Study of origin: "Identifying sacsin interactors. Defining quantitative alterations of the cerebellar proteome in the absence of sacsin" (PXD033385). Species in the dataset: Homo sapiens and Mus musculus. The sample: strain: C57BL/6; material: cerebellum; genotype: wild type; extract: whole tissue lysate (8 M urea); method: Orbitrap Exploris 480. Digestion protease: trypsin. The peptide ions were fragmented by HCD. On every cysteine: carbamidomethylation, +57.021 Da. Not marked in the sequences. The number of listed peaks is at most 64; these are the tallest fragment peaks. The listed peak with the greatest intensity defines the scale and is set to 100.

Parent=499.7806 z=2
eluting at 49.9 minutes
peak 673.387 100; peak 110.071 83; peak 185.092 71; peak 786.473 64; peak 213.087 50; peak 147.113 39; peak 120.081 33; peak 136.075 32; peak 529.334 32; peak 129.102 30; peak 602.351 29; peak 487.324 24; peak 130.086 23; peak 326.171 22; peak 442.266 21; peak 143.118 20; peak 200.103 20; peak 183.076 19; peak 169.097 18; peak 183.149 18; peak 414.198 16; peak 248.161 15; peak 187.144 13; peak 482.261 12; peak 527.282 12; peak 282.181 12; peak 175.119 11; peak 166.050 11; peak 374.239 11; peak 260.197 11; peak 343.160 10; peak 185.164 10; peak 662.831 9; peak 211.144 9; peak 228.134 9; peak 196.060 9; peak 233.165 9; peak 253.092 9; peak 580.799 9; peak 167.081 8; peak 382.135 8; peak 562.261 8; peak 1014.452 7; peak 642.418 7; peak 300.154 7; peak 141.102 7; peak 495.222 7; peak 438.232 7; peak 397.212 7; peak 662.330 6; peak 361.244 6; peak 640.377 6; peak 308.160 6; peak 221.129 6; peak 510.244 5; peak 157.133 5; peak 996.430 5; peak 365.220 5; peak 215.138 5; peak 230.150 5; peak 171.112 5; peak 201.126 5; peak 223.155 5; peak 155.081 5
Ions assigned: y1 = 147.11 | y2 = 260.20 | y3 = 374.24 | y4 = 487.32 | y5 = 602.35 | y6 = 673.39 | y7 = 786.47 | y8^2+ = 442.27 | b2 = 213.09 | b3 = 326.17 | b4 = 397.21 | y1-H2O = 129.10 | y1-NH3 = 130.09 | b3-H2O = 308.16 | a2 = 185.09 | internal PL-CO = 183.15 | internal PL = 211.14 | internal LN = 228.13 | internal PLA = 282.18 | internal LAD = 300.15 | internal DLN = 343.16 | internal ADLN = 414.20
Top candidate: DPLADLNIK
Assignment confidence: 0.99
Monoisotopic mass: 997.5444 Da | Precursor mass error: +2.2 ppm | Bonds covered: 8 of 8 | Neutral mass: 997.547 Da | Residues whose order the peaks leave open: none